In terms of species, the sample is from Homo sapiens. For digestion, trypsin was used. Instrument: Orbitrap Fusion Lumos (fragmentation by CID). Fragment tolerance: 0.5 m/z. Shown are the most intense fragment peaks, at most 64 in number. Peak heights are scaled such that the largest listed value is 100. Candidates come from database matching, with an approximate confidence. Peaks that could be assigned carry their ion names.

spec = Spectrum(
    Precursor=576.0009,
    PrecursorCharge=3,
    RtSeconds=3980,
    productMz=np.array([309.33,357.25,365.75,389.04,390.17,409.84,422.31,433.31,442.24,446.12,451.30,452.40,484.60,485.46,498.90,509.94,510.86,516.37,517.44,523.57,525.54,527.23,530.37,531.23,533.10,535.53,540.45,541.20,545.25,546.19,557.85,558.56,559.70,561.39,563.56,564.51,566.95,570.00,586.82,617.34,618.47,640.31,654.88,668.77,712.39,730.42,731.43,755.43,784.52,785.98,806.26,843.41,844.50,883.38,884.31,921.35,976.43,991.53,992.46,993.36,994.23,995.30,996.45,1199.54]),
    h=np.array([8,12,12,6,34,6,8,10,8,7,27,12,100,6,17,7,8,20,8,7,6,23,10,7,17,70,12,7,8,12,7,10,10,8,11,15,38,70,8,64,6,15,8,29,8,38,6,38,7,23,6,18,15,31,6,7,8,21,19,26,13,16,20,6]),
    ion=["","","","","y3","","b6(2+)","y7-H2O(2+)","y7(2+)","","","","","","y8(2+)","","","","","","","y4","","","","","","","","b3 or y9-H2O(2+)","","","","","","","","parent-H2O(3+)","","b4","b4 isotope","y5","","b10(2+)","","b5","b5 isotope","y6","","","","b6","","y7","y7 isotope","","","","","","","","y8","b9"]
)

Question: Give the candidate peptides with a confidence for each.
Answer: [TMTpro]-AVAAIIQDIHSQR
Confidence in the match: 0.99

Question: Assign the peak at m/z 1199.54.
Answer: The peak at m/z 1199.54 comes from b9, that is, the first 9 residues (AVAAIIQDI), charge 1+.

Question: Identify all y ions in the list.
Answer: y3, y4, y5, y6, y7 and y8.